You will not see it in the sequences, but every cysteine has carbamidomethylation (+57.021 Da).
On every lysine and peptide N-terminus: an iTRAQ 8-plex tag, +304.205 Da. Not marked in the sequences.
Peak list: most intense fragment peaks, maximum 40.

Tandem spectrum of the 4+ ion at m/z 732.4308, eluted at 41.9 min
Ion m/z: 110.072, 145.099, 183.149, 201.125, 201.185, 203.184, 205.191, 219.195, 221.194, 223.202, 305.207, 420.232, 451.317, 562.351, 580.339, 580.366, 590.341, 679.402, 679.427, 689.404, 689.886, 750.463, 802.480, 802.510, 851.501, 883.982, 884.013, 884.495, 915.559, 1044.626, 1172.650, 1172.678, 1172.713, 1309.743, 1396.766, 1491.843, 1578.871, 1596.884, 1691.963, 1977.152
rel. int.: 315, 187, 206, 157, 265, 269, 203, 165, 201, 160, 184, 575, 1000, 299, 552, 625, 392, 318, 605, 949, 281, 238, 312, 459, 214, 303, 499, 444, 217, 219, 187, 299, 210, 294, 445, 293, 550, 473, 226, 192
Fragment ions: 451.317 y1; 689.404 b4; 580.366 y2; 679.427 y3; 420.232 b1; 1578.871 b12-H2O; 884.013 b14++; 1596.884 b12; 802.510 b5; 1396.766 b10; 590.341 b3; 110.072 immonium H; 1172.678 b8; 562.351 a3; 1309.743 b9; 1491.843 b11-H2O; 689.886 b10-H2O++; 750.463 y4; 1691.963 b13-H2O; 1044.626 b7; 851.501 y5; 1977.152 b16
Best candidate: DLGVLLEQHSISLGPLVTAVEK (prob. 0.99)
Calculated monoisotopic mass: 2925.7000 Da | Error: -2.0 ppm | Cleavages seen: 16 of 21 | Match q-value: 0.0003 | Measured neutral mass: 2925.694 Da

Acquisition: The biological source of the sample is Felis catus. Cats were orally infected with Toxoplasma gondii PRU cysts or given PBS, and six organs were harvested on day 7 post-infection. iTRAQ 8-plex proteomics compared infected and control cats in each organ. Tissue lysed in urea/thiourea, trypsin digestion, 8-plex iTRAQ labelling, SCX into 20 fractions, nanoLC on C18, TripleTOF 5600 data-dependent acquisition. Digestion of the proteins employed trypsin. Instrument | TripleTOF 5600.